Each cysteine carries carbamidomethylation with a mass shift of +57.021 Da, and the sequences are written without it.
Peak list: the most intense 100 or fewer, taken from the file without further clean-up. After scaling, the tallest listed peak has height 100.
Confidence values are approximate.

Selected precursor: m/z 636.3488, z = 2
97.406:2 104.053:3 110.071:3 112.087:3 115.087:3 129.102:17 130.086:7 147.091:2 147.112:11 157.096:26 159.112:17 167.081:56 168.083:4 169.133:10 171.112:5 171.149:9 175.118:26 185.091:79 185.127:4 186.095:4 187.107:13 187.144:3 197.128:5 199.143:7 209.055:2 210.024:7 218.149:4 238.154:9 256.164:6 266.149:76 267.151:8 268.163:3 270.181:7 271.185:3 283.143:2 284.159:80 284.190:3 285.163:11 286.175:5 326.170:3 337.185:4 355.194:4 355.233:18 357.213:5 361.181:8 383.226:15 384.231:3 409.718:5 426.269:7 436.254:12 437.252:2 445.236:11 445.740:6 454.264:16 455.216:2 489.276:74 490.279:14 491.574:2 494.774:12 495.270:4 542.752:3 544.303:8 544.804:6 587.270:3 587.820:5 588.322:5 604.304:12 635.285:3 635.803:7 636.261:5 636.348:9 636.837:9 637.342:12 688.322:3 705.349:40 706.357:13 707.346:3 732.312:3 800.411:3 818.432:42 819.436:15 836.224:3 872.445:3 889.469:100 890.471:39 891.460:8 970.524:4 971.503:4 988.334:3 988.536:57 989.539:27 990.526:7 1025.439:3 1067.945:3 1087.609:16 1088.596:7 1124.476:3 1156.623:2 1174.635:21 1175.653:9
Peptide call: PSVVAITDKGER
ID confidence: 99%
Competing matches: none
Modifications: none
Formula: C54H94N16O19
Calculated monoisotopic mass: 1270.6881 Da
Intensity explained: 84%
Cleavages seen: 10 of 11
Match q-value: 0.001
From protein: Chaperone protein DnaK (dnaK, A0A0K2GDF1)
Protein's organism: Nitrospira moscoviensis
Precursor neutral mass: 1270.683 Da
Cleavage: one end was not made by the enzyme
Stretches of unproven order: G10-E11
Fragment annotation: 112.087 -> imm. R-NH3 | 157.096 -> a2 | 159.112 -> int(SV-CO) | 167.081 -> b2-H2O | 168.083 -> b2-H2O iso1 | 171.112 -> int(VA) | 171.149 -> int(VV-CO) | 175.118 -> y1 | 185.091 -> b2 | 185.127 -> int(AI) | 186.095 -> b2 iso1 | 187.107 -> int(SV) | 199.143 -> int(VV) | 256.164 -> a3 | 266.149 -> b3-H2O | 267.151 -> b3-H2O iso1 | 268.163 -> int(SVV-H2O) | 270.181 -> int(VVA) | 271.185 -> int(VVA) iso1 | 284.159 -> b3 | 285.163 -> b3 iso1 | 286.175 -> int(SVV) | 355.233 -> a4 | 357.213 -> int(SVVA) | 361.181 -> y3 | 383.226 -> b4 | 384.231 -> b4 iso1 | 409.718 -> y7++ | 426.269 -> a5 | 436.254 -> b5-H2O | 445.236 -> y8++ | 445.740 -> y8++ iso1 | 454.264 -> b5 | 489.276 -> y4 | 490.279 -> y4 iso1 | 494.774 -> y9++ | 544.303 -> y10++ | 544.804 -> y10++ iso1 | 587.270 -> y5-NH3 | 587.820 -> y11++ | 588.322 -> y11++ iso1 | 604.304 -> y5 | 636.348 -> prec++ | 688.322 -> y6-NH3 | 705.349 -> y6 | 706.357 -> y6 iso1 | 818.432 -> y7 | 819.436 -> y7 iso1 | 872.445 -> y8-NH3 | 889.469 -> y8 | 890.471 -> y8 iso1 | 970.524 -> y9-H2O | 971.503 -> y9-NH3 | 988.536 -> y9 | 989.539 -> y9 iso1 | 1087.609 -> y10 | 1156.623 -> y11-H2O | 1174.635 -> y11

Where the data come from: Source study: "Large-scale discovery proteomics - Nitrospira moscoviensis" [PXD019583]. Species of origin: Nitrospira moscoviensis. The sample: run type: fraction series; strain: M-1; genome: NZ_CP011801.1; material: cells; medium: NOB mineral salts medium with nitrite; setting: membrane bioreactor, steady state; extract: soluble protein fraction, high pH reversed-phase fractionated; fraction: high pH fraction 3. For digestion, trypsin was used. The instrument was Q Exactive.